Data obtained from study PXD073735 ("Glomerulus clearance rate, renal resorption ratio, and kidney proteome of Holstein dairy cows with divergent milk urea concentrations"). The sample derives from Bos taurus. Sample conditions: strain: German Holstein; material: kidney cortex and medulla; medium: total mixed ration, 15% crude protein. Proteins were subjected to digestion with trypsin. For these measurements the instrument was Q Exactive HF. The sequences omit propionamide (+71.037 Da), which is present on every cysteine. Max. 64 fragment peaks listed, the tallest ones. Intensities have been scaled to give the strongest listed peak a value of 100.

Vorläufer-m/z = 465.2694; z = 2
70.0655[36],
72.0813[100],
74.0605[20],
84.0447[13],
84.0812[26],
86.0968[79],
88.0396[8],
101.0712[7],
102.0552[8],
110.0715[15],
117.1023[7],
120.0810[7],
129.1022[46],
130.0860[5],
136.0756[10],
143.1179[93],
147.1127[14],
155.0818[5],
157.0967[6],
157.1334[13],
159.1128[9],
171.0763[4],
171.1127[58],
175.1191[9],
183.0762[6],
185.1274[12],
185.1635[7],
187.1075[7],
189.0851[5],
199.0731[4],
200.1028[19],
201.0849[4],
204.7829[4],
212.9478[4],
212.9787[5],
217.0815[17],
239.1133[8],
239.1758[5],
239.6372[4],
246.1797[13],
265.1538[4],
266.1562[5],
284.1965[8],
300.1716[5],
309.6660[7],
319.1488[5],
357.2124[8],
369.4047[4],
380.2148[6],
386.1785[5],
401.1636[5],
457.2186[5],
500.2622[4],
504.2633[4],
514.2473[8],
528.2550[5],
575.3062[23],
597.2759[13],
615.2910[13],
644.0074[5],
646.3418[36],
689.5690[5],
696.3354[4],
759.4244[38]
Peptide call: AVLAAEEVK, 0.99
Elemental formula: C41H72N10O14 | Precursor mass error: +1.4 ppm | Cleavages seen: 6 of 8 | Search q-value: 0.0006 | Precursor neutral mass: 928.524 Da | Order not fixed by the main ion series: A1-V2
Peak assignments: immonium V 72.0813, immonium E-H2O 84.0447, immonium K-NH3 84.0812, immonium L/I 86.0968, immonium E 102.0552, y1-H2O+ 129.1022, y1-NH3+ 130.0860, a2+ 143.1179, y1+ 147.1127, int LA-CO 157.1334, b2+ 171.1127, int AE-H2O 183.0762, int LA 185.1274, int AE 201.0849, y2+ 246.1797, b3+ 284.1965, y3-H2O+ 357.2124, y7++ 380.2148, int AAEE 401.1636, y4+ 504.2633, y5+ 575.3062, y6+ 646.3418, y7+ 759.4244